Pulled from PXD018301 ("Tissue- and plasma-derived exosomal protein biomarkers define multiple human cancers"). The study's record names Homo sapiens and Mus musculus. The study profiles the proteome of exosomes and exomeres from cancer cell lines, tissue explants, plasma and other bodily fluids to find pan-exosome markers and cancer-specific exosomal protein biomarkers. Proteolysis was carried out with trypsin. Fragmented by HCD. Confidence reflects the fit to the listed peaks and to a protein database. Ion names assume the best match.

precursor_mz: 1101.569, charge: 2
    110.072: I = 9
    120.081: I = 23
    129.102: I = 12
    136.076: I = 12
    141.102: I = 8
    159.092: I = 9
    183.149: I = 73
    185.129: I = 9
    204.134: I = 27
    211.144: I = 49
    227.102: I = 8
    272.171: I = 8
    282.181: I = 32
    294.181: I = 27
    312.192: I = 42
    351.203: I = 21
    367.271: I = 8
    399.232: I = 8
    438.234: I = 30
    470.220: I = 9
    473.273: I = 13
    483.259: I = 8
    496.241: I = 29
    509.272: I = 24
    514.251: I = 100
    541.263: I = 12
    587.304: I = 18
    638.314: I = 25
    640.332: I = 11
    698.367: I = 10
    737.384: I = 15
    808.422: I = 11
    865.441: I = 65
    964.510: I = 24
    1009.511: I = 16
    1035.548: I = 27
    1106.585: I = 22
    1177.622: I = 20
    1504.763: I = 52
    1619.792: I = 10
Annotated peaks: -
Best candidate: no confident match
Neutral mass: 2201.123 Da